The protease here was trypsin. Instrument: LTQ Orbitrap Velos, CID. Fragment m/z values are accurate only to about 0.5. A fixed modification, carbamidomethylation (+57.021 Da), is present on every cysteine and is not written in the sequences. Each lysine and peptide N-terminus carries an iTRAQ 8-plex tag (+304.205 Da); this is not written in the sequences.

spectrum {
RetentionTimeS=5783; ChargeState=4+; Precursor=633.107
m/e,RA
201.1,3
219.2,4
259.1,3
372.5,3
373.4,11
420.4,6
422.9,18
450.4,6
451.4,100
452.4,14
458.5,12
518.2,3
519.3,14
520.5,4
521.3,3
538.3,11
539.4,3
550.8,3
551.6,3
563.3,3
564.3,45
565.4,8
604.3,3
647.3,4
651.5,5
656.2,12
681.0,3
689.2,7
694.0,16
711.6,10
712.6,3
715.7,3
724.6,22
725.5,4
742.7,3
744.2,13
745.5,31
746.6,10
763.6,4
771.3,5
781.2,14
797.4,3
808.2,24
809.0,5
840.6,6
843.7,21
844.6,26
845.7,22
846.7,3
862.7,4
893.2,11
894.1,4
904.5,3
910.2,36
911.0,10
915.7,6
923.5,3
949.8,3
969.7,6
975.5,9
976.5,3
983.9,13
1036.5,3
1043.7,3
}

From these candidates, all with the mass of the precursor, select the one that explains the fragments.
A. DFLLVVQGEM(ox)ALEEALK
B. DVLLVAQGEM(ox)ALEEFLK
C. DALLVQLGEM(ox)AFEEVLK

It is B, DVLLVAQGEM(ox)ALEEFLK.

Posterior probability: 0.99
Identified fragments:
ion	m/z
b4^2+	373.4
b5^2+	422.9
y1	451.4
y1 13C	452.4
b6^2+	458.5
b2	519.3
b2 13C	520.5
b8^2+	550.8
y2	564.3
y2 13C	565.4
a3	604.3
y3	711.6
y3 13C	712.6
b11^2+	724.6
y10^2+	744.2
b4	745.5
b4 13C	746.6
b12^2+	781.2
y11^2+	808.2
y4	840.6
y12^2+	843.7
b5	844.6
y13^2+	893.2
b14^2+	910.2
b6	915.7
y14^2+	949.8
y5	969.7
b15^2+	983.9
b7	1043.7